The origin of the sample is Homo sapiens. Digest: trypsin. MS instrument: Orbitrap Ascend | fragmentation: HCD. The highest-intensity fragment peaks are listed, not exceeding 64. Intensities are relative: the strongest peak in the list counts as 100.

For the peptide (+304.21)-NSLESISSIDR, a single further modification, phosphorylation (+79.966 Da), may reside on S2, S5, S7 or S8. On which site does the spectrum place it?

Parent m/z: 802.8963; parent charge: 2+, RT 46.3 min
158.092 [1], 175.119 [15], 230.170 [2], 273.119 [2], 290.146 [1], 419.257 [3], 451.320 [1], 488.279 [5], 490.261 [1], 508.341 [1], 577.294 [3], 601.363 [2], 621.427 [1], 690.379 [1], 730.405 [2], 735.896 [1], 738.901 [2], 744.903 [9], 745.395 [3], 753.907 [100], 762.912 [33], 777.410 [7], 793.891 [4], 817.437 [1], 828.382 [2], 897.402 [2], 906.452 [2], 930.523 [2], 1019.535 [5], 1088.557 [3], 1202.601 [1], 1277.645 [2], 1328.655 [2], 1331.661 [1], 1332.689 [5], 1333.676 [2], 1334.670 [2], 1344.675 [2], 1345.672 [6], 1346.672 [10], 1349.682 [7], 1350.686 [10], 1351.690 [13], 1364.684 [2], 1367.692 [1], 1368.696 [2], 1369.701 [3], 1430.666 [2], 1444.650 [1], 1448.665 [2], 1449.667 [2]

The site is S2: (+304.21)-NS(+79.97)LESISSIDR. Evidence: y7 at 777.410, y8 at 906.452 and y9 at 1019.535. Fits S2. Does not fit S5. Ion(s) y5 at 577.294, y7 at 777.410 and y9 at 1019.535: match for S2, no match for S7. Ion(s) y5 at 577.294, y7 at 777.410 and y9 at 1019.535: match for S2, no match for S8.

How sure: 99%
Fragment assignments: y1 at 175.119, y2 at 290.146, y4 at 490.261, y5 at 577.294, y6 at 690.379, y7 at 777.410, y8 at 906.452, y9 at 1019.535, b1 at 419.257, b4 at 828.382, b10 at 1430.666, y1-17 at 158.092, y2-17 at 273.119, y10-98 at 1088.557, b2-98 at 488.279, b3-98 at 601.363, b4-98 at 730.405, b5-98 at 817.437, b5-18 at 897.402, b6-98 at 930.523, b10-98 at 1332.689, p-98(2+) at 753.907, p-18(2+) at 793.891